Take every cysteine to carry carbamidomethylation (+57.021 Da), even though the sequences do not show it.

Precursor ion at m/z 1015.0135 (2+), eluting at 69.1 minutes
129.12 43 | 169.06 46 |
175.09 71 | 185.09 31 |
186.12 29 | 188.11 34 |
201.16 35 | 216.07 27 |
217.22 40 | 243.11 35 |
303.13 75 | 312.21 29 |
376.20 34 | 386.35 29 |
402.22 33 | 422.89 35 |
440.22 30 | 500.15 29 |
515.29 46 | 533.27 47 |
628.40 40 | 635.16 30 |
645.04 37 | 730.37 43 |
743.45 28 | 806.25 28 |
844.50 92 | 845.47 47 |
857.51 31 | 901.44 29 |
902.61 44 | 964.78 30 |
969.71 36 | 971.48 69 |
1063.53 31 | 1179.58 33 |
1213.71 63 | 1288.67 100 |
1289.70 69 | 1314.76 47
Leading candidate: LEAGQSETELNNDLLVGAR
Probability: 99%
Other candidates: none found
PTMs: none
Cleavages seen: 11 of 18
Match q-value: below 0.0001
Observed mass: 2028.012 Da
Order taken from the database: L1-E2, A3-E7, E9-L10, G17-A18
Identified fragments: {"y1": 175.09, "y3": 303.13, "y4": 402.22, "y5": 515.29, "y6": 628.40, "y7": 743.45, "y8": 857.51, "y9": 971.48, "y11": 1213.71, "y12": 1314.76, "b2": 243.11}

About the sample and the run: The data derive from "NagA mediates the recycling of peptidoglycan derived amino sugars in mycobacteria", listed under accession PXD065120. The sample analysed here came from Mycolicibacterium smegmatis. Conditions of this sample: material: whole cells; medium: Middlebrook 7H9; time: mid-exponential phase (OD600 0.8); genotype: wild type. Enzyme: trypsin. The measurements were made on Orbitrap Fusion. Low-resolution MS/MS; allow 0.5 m/z on fragment masses.